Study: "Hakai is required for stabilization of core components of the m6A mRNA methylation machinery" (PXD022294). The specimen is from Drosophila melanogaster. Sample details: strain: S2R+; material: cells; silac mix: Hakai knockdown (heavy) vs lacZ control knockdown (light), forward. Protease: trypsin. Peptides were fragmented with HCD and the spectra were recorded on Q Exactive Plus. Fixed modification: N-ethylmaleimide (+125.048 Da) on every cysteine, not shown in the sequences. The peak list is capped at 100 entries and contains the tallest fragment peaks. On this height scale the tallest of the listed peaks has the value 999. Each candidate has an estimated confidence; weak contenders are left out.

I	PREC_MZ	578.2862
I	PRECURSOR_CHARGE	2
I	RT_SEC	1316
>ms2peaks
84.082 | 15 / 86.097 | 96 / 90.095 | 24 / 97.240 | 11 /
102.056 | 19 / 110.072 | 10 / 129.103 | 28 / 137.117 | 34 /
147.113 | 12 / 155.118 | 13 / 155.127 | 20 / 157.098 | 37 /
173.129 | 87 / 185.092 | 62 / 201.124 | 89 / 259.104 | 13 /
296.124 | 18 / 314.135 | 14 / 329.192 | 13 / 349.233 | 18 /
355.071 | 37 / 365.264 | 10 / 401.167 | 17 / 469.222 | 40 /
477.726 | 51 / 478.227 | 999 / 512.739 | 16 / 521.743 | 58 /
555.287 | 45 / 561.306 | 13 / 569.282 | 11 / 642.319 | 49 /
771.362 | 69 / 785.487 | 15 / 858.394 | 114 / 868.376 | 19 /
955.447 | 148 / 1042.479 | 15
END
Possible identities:
- LSPSESPESSK(+8) - secure, 99%
Chemical formula: C41[13C]6H78N10[15N]2O21
Monoisotopic mass: 1154.5546 Da
Explained intensity: 88%
Protein match: Misexpression suppressor of ras 6, isoform B (MESR6, M9PI97)
Taxon: Drosophila melanogaster
Neutral mass: 1154.558 Da
Order taken from the database: P7-E8
Interpreted peaks:
m/z 478.227: y9(2+)
m/z 955.447: y9
m/z 858.394: y8
m/z 86.097: imm(L/I)
m/z 201.124: b2
m/z 173.129: a2
m/z 771.362: y7
m/z 185.092: int. SP
m/z 521.743: y10(2+)
m/z 642.319: y6
m/z 555.287: y5
m/z 469.222: y9-H2O(2+)
m/z 157.098: int. SP-CO
m/z 137.117: y1-H2O
m/z 155.127: y1
m/z 102.056: imm(E)
m/z 296.124: int. PSE-H2O
m/z 401.167: int. SPSE
m/z 512.739: y10-H2O(2+)
m/z 1042.479: y10
m/z 314.135: int. PSE
m/z 329.192: y3
m/z 569.282: prec-H2O(2+)